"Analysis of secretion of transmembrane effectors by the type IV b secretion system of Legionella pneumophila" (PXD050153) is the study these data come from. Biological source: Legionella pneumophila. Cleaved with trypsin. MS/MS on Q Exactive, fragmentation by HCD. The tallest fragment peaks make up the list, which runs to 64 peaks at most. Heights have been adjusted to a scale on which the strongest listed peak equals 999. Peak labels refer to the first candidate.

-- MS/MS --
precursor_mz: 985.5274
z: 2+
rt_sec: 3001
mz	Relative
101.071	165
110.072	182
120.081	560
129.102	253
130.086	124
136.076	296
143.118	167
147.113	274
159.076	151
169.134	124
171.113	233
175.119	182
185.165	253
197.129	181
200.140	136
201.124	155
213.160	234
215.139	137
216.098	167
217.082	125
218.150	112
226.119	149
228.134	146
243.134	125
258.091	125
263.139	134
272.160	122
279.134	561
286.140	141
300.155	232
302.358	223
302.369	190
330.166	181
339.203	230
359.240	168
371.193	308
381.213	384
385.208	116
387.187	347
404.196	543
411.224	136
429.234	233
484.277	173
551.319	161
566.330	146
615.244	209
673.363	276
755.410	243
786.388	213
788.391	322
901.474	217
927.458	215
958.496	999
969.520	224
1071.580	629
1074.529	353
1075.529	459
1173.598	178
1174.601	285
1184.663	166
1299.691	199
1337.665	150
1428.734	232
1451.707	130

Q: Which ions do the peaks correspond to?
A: [(101.071, "Q immonium"), (175.119, "y1"), (185.165, "a2"), (213.160, "b2"), (286.140, "internal-GLD"), (300.155, "internal-LDA"), (330.166, "internal-ISE"), (359.240, "y3"), (411.224, "b4-18"), (429.234, "b4"), (673.363, "y6"), (786.388, "b7"), (788.391, "y7"), (901.474, "y8"), (958.496, "y9"), (1071.580, "y10"), (1184.663, "y11"), (1299.691, "y12"), (1428.734, "y13")]

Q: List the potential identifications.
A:
1. VISEIEDIIGLDAQDAIR [0.99]
Probable co-eluting peptide: TGLDMNYVFGNGFGIYAK/2 at m/z 983.97, with y1 147.113, b2 159.076, y2 218.150, b3 272.160, y3 381.213, b4 387.187, y5 551.319, y7 755.410